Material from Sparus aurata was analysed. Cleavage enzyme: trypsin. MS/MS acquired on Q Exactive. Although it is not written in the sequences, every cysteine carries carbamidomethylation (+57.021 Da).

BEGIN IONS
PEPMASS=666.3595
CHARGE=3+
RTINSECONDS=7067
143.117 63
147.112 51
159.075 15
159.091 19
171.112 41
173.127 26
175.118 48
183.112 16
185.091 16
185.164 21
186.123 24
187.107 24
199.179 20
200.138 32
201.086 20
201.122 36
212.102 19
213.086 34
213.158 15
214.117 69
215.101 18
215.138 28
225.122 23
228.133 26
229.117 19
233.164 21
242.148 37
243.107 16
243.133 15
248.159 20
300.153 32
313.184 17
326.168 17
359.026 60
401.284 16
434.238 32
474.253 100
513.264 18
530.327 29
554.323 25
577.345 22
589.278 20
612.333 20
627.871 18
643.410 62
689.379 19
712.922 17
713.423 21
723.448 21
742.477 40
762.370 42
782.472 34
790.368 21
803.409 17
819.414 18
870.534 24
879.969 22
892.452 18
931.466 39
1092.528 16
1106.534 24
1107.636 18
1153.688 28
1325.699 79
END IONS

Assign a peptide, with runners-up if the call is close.
VNVAEVLVNQGATIDPETK (secure, 99%)

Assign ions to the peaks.
147.11 y_1
248.16 y_2
474.25 y_4
589.28 y_5
803.41 y_7
931.47 y_9
214.12 b_2
313.18 b_3
513.26 b_5
612.33 b_6
229.12 y_4-NH3^2
186.12 a_2
300.15 int(VAE)
326.17 int(IDP)

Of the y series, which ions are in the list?
y1, y2, y4, y5, y7 and y9.

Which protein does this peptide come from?
Ankyrin 3 (ANK3, A0A671XW42), residues 620 to 638.

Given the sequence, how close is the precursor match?
The theoretical value, m/z 666.3565, yields a relative error of +4.5 ppm.